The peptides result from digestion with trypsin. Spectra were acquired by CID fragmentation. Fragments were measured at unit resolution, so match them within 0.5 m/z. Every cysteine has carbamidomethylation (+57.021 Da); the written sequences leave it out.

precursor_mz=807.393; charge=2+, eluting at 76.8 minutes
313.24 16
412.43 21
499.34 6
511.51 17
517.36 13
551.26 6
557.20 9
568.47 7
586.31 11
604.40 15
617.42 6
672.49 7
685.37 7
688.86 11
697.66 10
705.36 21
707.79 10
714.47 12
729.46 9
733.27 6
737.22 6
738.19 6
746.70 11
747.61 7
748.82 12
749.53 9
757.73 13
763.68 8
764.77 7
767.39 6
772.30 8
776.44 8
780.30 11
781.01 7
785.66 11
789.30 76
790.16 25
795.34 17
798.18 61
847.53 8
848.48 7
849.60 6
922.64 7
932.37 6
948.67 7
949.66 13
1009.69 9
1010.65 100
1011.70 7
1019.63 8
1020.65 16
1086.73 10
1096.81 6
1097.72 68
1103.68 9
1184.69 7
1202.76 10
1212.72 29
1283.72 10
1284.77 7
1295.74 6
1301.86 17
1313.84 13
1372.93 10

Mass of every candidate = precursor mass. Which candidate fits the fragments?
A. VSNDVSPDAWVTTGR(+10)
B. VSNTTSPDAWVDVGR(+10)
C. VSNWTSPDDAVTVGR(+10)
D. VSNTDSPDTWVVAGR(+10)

Answer: D
b and y ions matched in the spectrum: 5 for A, 5 for B, 5 for C and 17 for D.

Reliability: confident
Fragment matches: 313.24 = y3 | 412.43 = y4 | 499.34 = b5-H2O | 511.51 = y5 | 517.36 = b5 | 586.31 = b6-H2O | 604.40 = b6 | 697.66 = y6 | 714.47 = y13++ | 798.18 = precursor-H2O++ | 1010.65 = y9 | 1011.70 = y9 M+1 | 1097.72 = y10 | 1103.68 = b10 | 1184.69 = b11-H2O | 1202.76 = b11 | 1212.72 = y11 | 1283.72 = b12-H2O | 1295.74 = y12-H2O | 1301.86 = b12 | 1313.84 = y12